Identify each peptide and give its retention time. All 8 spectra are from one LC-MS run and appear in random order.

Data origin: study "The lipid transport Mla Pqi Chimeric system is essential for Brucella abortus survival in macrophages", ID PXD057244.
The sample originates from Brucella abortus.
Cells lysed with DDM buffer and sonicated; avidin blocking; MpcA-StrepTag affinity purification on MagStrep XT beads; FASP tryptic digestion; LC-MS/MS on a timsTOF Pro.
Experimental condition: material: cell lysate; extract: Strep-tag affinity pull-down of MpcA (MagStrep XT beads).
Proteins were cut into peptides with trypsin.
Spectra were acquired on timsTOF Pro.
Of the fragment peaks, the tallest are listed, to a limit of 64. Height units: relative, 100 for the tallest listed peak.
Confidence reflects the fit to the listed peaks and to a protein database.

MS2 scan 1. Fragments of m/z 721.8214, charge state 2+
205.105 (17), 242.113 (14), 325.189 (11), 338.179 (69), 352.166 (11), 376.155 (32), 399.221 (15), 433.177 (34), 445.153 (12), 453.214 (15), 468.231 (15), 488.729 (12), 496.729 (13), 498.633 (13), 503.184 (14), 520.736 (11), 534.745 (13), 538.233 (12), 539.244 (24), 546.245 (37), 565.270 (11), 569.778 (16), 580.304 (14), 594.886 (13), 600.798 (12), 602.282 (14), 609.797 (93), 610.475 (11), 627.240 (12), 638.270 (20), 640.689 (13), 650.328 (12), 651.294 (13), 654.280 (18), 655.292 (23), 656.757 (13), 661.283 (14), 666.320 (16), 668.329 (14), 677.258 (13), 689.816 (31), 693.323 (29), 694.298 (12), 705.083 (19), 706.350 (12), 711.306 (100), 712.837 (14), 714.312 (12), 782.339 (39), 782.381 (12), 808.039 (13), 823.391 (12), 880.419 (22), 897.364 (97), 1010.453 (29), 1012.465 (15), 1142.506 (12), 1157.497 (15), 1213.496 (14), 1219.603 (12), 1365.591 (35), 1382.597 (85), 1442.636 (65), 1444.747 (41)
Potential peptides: {"GDIM(ox)IDAGNSDYR": 0.90}
Explained peaks:
* 711.306 = y6
* 897.364 = y8
* 338.179 = y2
* 782.339 = y7
* 433.177 = b4
* 376.155 = internal DIM(ox)
* 689.816 = precursor-CH4SO++
* 1010.453 = y9
* 654.280 = y5
* 453.214 = y3
* 1157.497 = y10
* 661.283 = b6
* 496.729 = y9-H2O++
* 714.312 = b7-H2O
Elution time: 26.1 minutes

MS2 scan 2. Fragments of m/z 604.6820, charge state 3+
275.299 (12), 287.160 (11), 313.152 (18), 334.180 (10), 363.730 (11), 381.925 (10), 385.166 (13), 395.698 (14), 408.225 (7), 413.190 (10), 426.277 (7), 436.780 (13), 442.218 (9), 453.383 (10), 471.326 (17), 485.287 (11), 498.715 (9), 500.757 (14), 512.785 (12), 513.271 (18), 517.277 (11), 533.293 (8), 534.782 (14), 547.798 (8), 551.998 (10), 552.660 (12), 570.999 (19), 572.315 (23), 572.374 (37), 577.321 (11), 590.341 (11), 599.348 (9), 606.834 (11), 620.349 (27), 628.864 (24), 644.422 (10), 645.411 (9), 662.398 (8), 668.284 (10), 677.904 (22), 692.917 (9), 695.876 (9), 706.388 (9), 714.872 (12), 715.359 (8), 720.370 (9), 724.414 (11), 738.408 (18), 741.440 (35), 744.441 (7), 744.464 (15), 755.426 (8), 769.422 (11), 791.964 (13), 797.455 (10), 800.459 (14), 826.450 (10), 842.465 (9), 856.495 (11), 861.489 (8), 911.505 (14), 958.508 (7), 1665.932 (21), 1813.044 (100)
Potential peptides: {"TGATPKPTADKTATPVKK": 0.99}
Explained peaks:
* 572.374 = y5
* 741.440 = y14++
* 620.349 = y12-NH3++
* 628.864 = y12++
* 1665.932 = b17
* 570.999 = y17+++
* 313.152 = b4-H2O
* 513.271 = internal PTADK
* 471.326 = y4
* 744.464 = y7
* 534.782 = b11++
* 436.780 = y8++
* 791.964 = y15++
* 485.287 = y9-H2O++
* 769.422 = b16++
* 363.730 = y7-H2O++
* 692.917 = y13++
Elution time: 9.4 minutes

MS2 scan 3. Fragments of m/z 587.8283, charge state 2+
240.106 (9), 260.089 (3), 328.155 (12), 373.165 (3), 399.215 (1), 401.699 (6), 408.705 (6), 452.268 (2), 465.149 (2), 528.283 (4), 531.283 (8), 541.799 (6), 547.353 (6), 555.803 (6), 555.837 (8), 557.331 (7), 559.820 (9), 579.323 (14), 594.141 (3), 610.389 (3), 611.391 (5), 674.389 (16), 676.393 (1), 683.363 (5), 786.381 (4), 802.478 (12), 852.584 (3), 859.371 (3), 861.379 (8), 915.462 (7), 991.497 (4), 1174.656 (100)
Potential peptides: {"GSDLKPAM(ox)VIK": 0.99}
Explained peaks:
* 1174.656 = precursor
* 674.389 = y6
* 579.323 = precursor-NH3++
* 802.478 = y7
* 915.462 = b9
* 408.705 = b8++
* 528.283 = internal PAM(ox)VI
* 260.089 = b3
* 610.389 = y6-CH4SO
* 373.165 = b4
Elution time: 18.2 minutes

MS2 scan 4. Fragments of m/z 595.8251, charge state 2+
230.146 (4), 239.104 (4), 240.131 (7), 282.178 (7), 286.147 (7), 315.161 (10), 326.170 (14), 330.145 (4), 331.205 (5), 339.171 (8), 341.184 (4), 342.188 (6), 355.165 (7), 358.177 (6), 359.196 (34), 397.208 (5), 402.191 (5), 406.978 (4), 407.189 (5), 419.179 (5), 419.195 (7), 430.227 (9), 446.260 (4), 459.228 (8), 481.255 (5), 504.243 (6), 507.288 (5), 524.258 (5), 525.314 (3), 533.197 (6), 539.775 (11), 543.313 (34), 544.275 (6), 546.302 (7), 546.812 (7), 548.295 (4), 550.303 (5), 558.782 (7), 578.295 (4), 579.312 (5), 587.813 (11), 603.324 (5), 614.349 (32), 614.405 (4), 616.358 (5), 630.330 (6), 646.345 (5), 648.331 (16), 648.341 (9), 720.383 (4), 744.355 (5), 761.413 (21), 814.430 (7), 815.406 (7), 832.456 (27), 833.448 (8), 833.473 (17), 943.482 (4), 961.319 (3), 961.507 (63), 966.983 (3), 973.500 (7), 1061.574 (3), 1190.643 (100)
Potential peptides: {"TKEAFAPIDAK": 0.99}
Explained peaks:
* 1190.643 = precursor
* 961.507 = y9
* 543.313 = y5
* 359.196 = b3
* 614.349 = y6
* 832.456 = y8
* 761.413 = y7
* 648.331 = b6
* 326.170 = internal PID
* 315.161 = y3-H2O
* 430.227 = b4
* 814.430 = y8-H2O
* 973.500 = b9
* 630.330 = b6-H2O
* 481.255 = y9++
* 397.208 = internal APID
* 446.260 = y4
* 943.482 = y9-H2O
* 230.146 = b2
* 341.184 = b3-H2O
Elution time: 20.1 minutes

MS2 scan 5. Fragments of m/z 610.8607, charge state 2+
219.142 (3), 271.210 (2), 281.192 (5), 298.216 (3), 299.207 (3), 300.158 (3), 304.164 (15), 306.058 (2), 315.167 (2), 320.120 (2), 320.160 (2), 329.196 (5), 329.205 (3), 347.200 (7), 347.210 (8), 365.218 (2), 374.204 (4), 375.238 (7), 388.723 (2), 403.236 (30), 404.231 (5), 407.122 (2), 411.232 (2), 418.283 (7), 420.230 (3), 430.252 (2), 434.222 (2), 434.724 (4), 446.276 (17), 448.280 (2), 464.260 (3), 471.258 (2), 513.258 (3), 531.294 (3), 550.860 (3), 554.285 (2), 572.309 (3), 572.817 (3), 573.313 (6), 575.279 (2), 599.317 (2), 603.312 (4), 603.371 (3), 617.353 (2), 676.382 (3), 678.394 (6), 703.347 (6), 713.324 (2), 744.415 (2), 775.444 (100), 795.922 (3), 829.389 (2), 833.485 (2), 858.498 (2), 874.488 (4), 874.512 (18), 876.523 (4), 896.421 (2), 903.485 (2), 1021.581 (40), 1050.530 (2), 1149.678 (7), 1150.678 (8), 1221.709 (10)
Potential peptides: {"AKFVPTIFAAR": 0.99}
Explained peaks:
* 775.444 = y7
* 1021.581 = y9
* 403.236 = internal IFAA
* 874.512 = y8
* 446.276 = b4
* 1150.678 = y10 isotope
* 347.210 = b3
* 1149.678 = y10
* 375.238 = internal KFV
* 418.283 = a4
* 678.394 = y6
* 329.196 = b3-H2O
* 464.260 = y4
Elution time: 35.9 minutes

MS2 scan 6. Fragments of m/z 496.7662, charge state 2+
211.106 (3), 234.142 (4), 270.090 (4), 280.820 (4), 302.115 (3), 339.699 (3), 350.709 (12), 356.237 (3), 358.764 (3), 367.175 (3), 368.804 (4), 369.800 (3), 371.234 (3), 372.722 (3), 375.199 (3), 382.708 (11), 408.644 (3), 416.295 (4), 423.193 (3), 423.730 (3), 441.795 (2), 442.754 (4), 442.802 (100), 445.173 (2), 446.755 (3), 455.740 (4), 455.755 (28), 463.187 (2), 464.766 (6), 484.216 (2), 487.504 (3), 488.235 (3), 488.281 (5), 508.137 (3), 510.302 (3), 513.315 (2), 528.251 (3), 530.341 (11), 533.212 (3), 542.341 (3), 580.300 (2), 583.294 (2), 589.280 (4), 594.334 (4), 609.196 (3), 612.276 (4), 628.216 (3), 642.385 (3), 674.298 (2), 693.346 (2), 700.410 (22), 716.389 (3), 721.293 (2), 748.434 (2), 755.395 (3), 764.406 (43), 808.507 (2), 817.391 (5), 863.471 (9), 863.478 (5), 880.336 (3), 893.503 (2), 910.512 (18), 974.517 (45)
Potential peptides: {"EVSM(ox)NIKR": 0.98}
Explained peaks:
* 764.406 = y6
* 700.410 = y6-CH4SO
* 350.709 = y6-CH4SO++
* 382.708 = y6++
* 530.341 = y4
* 464.766 = precursor-CH4SO++
* 863.478 = y7
* 416.295 = y3
* 423.730 = y7-NH3++
* 211.106 = b2-H2O
* 463.187 = b4
* 513.315 = y4-NH3
* 445.173 = b4-H2O
Elution time: 8.7 minutes

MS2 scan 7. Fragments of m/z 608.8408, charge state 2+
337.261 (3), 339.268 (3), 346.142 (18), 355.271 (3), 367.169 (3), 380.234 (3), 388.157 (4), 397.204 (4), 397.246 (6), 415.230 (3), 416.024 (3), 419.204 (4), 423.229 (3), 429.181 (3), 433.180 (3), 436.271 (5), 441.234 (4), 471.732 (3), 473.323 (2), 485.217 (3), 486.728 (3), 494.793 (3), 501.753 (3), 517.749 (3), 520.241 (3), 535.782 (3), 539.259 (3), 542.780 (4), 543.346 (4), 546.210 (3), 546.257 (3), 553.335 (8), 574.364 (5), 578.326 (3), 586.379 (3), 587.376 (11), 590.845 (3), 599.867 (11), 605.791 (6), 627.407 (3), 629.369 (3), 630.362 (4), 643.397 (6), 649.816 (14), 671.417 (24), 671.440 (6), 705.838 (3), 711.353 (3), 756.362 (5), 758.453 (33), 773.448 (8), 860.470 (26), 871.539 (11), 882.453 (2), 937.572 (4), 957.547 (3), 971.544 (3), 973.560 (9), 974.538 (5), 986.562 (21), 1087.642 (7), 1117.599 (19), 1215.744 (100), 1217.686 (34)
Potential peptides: {"VMDLSPTGIRK": 0.99}
Explained peaks:
* 758.453 = y7
* 671.417 = y6
* 986.562 = y9
* 1117.599 = y10
* 346.142 = b3
* 871.539 = y8
* 574.364 = y5
* 436.271 = y8++
* 546.257 = b5
* 535.782 = b10++
* 473.323 = y4
Elution time: 24.2 minutes

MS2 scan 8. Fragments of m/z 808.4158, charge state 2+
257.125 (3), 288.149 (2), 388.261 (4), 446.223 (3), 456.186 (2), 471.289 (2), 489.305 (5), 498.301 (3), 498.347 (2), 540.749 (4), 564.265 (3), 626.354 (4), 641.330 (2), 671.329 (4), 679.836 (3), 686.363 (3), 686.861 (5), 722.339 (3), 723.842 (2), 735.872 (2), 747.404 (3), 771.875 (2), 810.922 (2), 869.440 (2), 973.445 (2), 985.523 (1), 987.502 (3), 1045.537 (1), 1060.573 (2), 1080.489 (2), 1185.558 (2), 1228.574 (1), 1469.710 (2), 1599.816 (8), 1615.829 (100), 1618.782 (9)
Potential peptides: {"IRLDQQDEETLQK": 0.99}
Explained peaks:
* 489.305 = y4
* 671.329 = b11++
* 626.354 = b5
* 564.265 = b9++
* 498.301 = b4
* 471.289 = y4-H2O
* 869.440 = b7
* 973.445 = y8-NH3
* 1469.710 = b12
* 1228.574 = b10
Elution time: 20.3 minutes